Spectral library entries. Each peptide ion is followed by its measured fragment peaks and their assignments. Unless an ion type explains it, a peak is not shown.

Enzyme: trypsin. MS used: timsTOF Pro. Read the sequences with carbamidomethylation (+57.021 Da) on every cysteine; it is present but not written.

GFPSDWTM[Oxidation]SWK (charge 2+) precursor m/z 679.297
(1153.497,1000) <y9>;
(1089.492,209) <y9-CH4SO>;
(1057.446,168) <y8 M+1>;
(668.305,159) <y5>;
(854.385,147) <y6>;
(1056.441,136) <y8>;
(969.407,126) <y7>;
(420.218,74) <y3>;
(568.254,69) <y9-H2O 2+>;
(504.209,58) <b5>;
(992.448,57) <y8-CH4SO>;
(568.743,44) <y9-NH3 2+>;
(790.389,41) <y6-CH4SO>;
(587.247,41) <internal-PSDWT>;
(333.190,37) <y2>;
(567.252,29) <y4>;
(734.282,29) <internal-PSDWTM[Oxidation]>;
(650.788,26) <y10 2+>;
(427.699,25) <y6 2+>;
(618.785,23) <y10-CH4SO 2+>;
(1039.435,23) <y8-NH3>
Match confidence: 99%